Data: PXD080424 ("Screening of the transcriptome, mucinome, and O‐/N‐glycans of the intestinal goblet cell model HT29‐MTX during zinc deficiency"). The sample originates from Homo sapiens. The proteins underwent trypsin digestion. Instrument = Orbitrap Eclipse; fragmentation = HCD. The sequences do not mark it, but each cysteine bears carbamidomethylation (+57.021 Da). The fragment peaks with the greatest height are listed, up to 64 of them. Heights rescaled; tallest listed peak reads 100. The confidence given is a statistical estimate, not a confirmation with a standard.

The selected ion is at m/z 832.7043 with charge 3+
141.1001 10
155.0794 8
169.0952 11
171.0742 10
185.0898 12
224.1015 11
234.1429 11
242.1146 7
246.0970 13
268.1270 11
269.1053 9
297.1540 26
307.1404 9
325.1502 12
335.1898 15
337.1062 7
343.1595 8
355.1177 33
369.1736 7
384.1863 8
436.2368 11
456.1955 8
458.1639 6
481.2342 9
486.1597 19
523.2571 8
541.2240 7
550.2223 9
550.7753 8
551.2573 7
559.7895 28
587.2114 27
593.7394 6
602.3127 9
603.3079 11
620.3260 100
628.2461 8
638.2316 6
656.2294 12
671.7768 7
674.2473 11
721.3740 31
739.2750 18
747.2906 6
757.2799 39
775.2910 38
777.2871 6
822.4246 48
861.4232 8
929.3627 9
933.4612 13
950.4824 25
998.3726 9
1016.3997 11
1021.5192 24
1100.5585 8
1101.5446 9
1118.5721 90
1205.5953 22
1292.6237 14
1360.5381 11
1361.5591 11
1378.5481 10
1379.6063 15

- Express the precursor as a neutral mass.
  2495.091 Da. Working: subtract the proton mass 1.00728 from the m/z, then multiply by 3.

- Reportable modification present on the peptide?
  No modifications to list.

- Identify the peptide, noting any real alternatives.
  GCHMTSTPGSTSSSPAQTTPSTTSK (secure)

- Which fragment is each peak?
  y6: 620.33
y11: 1118.57
y8: 822.42
b7-18: 757.28
b7: 775.29
b3: 355.12
y7: 721.37
y11(2+): 559.79
b5: 587.21
internal PAQ: 297.15
y9: 950.48
y10: 1021.52
y12: 1205.60
b4: 486.16
y3: 335.19
y13: 1292.62
y9-17: 933.46
b6-18: 656.23
b14-18: 1360.54
y2: 234.14
y4: 436.24
b10: 1016.40
b6: 674.25
y12(2+): 603.31
internal PGS-18: 224.10
b14: 1378.55
b9: 929.36
y11-17: 1101.54
y6-18: 602.31
internal HM: 269.11
b10-18: 998.37
b11-18(2+): 550.22
y11-18: 1100.56
y11-18(2+): 550.78
y18(2+): 861.42
internal SPAQ: 384.19
internal STPG: 343.16
b3-18: 337.11
internal PGS: 242.11
a7: 747.29
b12-18(2+): 593.74
a4: 458.16